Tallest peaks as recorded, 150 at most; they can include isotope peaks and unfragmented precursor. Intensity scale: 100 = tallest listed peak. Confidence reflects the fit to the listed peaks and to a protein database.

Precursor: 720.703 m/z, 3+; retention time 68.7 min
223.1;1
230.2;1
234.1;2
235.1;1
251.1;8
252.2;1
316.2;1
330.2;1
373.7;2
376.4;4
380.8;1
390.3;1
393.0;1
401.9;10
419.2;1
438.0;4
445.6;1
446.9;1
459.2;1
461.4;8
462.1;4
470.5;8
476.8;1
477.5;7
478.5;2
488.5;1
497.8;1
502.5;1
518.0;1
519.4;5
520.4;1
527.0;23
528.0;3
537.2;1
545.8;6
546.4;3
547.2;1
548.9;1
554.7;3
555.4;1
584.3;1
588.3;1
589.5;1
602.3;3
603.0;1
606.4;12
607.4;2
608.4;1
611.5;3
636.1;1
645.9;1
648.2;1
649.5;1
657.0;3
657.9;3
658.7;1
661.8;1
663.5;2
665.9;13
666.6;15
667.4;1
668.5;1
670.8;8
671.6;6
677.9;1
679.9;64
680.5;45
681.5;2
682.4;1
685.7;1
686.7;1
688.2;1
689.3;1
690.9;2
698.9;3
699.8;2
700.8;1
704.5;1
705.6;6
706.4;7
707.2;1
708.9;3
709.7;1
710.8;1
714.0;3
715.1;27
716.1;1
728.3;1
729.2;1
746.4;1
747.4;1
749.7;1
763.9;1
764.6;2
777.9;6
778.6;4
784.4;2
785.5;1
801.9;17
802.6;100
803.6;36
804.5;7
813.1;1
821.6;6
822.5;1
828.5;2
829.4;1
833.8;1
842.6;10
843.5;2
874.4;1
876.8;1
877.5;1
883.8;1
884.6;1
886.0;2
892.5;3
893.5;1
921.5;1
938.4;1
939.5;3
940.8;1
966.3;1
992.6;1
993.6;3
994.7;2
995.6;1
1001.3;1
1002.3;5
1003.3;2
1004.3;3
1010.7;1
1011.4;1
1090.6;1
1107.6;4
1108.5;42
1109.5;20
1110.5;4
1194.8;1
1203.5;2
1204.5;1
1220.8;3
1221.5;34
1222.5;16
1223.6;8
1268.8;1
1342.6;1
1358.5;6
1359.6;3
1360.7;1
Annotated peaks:
- y1, 376.4
- y2, 477.5
- y4, 705.6
- y5, 802.6
- y5 2+, 401.9
- y6, 939.5
- y6 2+, 470.5
- y7 2+, 527.0
- y10 2+, 698.9
- y13 2+, 821.6
- y14 2+, 886.0
- b2, 519.4
- b4, 663.5
- b5, 764.6
- b6, 892.5
- b7, 993.6
- b8, 1108.5
- b9, 1221.5
- b9 2+, 611.5
- b10 2+, 679.9
- b13 2+, 842.6
- y5-H2O, 784.4
- b10-H2O 2+, 670.8
- y3 or b3, 606.4
- p-H2O 3+, 715.1
- y2 13C, 478.5
- b2 13C, 520.4
- y5-H2O 13C, 785.5
- y5 13C, 803.6
- b6 13C, 893.5
- b7 13C, 994.7
- b8 13C, 1109.5
- b9 13C, 1222.5
Shortlist:
1. [TMT6plex]-C[Carbamidomethyl]ESGTQTDLHPVETK[TMT6plex], 0.99
Mods: a TMT 6/10/11-plex tag on the N-terminus, carbamidomethylation on C1 and a TMT 6/10/11-plex tag on K15
Formula: C85[13C]8H152N22[15N]2O32S
Theoretical neutral mass: 2159.0934 Da
Matched intensity: 62%
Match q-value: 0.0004
Protein: Cilia- and flagella-associated protein 206 (CFAP206, A0A671U0W5)
Residues: 516-530
Organism: Sparus aurata
Residues whose order the peaks leave open: S3-G4, V12-E13

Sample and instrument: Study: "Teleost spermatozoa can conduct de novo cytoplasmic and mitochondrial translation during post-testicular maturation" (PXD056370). Sample from Sparus aurata. Proteins were subjected to digestion with trypsin. Fragment ions were generated by CID. MS2 resolution: low (0.5 m/z tolerance).